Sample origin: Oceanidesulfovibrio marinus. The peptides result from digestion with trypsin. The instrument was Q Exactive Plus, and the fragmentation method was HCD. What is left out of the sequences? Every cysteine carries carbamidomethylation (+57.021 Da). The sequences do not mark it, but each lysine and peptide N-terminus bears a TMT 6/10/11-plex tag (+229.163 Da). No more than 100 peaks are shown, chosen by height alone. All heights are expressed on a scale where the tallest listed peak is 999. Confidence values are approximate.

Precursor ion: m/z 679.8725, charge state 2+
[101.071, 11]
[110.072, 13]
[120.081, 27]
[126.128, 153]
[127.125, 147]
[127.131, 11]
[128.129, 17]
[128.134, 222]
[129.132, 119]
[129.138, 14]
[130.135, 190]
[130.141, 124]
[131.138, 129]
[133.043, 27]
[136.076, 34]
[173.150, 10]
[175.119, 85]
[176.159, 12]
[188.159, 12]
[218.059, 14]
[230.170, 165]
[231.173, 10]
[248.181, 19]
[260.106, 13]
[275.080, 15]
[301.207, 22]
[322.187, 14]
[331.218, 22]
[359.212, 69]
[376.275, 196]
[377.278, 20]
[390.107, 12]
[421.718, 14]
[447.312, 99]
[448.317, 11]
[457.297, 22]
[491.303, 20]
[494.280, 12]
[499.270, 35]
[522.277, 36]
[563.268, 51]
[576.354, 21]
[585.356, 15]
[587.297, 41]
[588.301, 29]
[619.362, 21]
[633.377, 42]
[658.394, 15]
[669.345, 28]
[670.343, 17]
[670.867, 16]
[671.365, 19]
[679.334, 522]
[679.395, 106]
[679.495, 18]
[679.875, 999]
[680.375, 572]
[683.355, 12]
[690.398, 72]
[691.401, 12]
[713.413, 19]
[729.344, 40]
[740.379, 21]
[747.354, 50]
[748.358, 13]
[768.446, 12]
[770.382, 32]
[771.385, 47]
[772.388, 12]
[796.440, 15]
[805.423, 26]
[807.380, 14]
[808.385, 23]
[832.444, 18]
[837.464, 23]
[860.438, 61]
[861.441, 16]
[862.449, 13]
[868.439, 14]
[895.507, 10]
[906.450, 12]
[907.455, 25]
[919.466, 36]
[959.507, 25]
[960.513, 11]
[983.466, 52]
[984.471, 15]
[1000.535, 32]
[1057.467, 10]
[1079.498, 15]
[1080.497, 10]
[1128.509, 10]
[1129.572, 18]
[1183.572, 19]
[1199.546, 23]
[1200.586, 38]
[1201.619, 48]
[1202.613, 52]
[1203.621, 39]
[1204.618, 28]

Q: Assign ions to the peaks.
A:
mz,ion
101.071,imm. Q
120.081,imm. F
126.128,reporter ion
127.125,reporter ion
127.131,reporter ion
128.129,reporter ion
128.134,reporter ion
129.132,reporter ion
129.138,reporter ion
130.135,reporter ion
130.141,reporter ion
131.138,reporter ion
136.076,imm. Y
230.170,whole tag
231.173,whole tag M+1
331.218,a(1)
359.212,b(1)
376.275,y(1)
377.278,y(1) M+1
491.303,y(2)
494.280,a(2)
522.277,b(2)
619.362,y(3)
669.345,b(3)
670.343,b(3) M+1
670.867,p-H2O(2+)
671.365,p-H2O(2+) M+1
679.875,p(2+)
680.375,p(2+) M+1
690.398,y(4)
691.401,y(4) M+1
740.379,b(4)
837.464,y(5)
868.439,b(5)
983.466,b(6)
984.471,b(6) M+1
1000.535,y(6)

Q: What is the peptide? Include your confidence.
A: EYFAQDK [confident, 99%]

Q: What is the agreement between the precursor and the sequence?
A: Using the theoretical m/z of 679.8715, one obtains an error of +1.5 ppm.

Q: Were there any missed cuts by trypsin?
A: None were missed.